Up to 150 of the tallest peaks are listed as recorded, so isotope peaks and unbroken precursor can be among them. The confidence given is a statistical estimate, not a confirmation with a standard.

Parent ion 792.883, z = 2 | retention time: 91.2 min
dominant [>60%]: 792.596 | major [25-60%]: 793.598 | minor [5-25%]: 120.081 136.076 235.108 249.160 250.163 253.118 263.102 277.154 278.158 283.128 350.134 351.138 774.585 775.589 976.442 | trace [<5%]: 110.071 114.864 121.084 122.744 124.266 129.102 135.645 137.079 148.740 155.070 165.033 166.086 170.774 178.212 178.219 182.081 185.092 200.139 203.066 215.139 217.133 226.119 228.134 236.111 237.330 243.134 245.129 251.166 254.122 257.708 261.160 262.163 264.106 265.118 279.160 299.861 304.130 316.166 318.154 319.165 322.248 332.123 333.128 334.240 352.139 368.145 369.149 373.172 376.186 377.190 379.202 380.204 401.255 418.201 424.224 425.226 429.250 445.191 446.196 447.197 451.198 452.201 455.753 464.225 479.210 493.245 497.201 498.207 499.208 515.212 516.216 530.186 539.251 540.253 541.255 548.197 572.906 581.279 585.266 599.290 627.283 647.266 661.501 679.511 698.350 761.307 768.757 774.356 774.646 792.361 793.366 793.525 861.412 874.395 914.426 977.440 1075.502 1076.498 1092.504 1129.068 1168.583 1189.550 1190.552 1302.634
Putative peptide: IPFAPGDYDVNITY (near certain)
PTMs: none; Formula: C75H105N15O23; Intensity explained: 12%; Cleavages seen: 8 of 13; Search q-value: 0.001; Protein match: Filamin-B (FLNB, O75369); Protein positions: 1388-1401
Peak identities: immonium F 120.08, b9+ 976.44, immonium Y 136.08, y2+ 283.13, b11+ 1189.55, b11+ isotope 1190.55, b9+ isotope 977.44, y1+ 182.08, b10+ 1075.50, immonium Y isotope 137.08, immonium F isotope 121.08, y2-H2O+ 265.12, b12+ 1302.63, b7+ 698.35, b4+ 429.25, b8+ 861.41, b10+ isotope 1076.50, a4+ 401.26

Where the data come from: Organism: Homo sapiens. The sample: extract: HLA-I bound peptides (immunoprecipitation). No digest: the peptides were measured without adding a protease. Acquisition: HCD on Orbitrap Fusion Lumos.